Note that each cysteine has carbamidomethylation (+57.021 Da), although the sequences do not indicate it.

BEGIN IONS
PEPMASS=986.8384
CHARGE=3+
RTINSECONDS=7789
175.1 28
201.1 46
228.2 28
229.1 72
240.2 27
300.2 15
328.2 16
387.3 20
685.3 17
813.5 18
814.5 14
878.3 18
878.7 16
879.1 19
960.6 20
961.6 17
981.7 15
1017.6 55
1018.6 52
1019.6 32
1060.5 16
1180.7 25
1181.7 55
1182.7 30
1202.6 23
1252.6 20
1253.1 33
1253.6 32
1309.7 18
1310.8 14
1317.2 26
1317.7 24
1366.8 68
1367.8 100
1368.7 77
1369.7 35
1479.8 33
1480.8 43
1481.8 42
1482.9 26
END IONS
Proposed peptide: N(+0.98)LVKTNCDLYEKLGEYGFQNAILVR
Posterior probability: 0.60
Other candidates: NLVKTN(+0.98)CDLYEKLGEYGFQNAILVR, 0.25; NLVKTNCDLYEKLGEYGFQ(+0.98)NAILVR, 0.05
The doubt is over which residue is modified.
Species: Mus musculus
Peak identities, taking the likeliest candidate: 175.1 [y1]; 201.1 [a2]; 229.1 [b2]; 300.2 [a3]; 328.2 [b3]; 387.3 [y3]; 685.3 [y6]; 813.5 [y7 or b7-H2O]; 960.6 [y8]; 1017.6 [y9]; 1180.7 [y10]; 1252.6 [y21^2]; 1309.7 [y11]; 1310.8 [y11+i]; 1366.8 [y12]; 1479.8 [b12 or y13]

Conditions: Source organism: Mus musculus. The proteins were cleaved with trypsin. Fragments were measured at unit resolution, so match them within 0.5 m/z.